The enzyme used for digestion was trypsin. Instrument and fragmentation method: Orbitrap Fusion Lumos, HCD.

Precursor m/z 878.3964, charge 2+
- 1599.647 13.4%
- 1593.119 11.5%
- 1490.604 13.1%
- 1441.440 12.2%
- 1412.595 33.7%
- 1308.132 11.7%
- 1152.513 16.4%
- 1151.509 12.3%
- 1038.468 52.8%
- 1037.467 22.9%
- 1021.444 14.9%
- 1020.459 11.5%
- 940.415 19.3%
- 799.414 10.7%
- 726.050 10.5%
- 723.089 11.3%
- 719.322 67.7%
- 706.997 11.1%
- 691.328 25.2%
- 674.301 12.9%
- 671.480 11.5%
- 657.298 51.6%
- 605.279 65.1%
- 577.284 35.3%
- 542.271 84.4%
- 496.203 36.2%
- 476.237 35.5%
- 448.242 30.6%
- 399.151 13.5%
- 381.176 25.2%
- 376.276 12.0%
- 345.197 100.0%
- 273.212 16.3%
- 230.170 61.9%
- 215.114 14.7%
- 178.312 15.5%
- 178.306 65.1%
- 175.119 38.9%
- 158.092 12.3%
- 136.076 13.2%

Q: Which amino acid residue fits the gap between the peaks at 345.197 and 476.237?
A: Delta = 131.040; match: methionine (M) (residue mass 131.040).

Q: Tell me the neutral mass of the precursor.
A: Result 1754.778 Da; calc: (m/z − 1.00728) × 2.

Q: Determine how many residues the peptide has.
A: Length: 13 residues.

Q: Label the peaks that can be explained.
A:
y1 +R	175.119
y4 +YFG	542.271
y5 +D	657.298
y8 +PAD	940.415
y9 +P	1037.467
y10 +N	1151.509
b1 +[TMT6plex]-D	345.197
b2 +M	476.237
b3 +E	605.279
b4 +N	719.322
y1-NH3	158.092
y2-NH3	215.114
a2	448.242
a3	577.284
a4	691.328
internal PPAD	381.176
internal PADD	399.151
internal PPADD	496.203
Imm-Y	136.076
cleaved tag	230.170
y10 13C	1152.513

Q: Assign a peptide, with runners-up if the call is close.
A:
#1 [TMT6plex]-DMENPPADDYFGR (firm, 99%)

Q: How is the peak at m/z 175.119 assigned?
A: Peak at m/z 175.119, assigned y1: the last residue (R), charge 1+.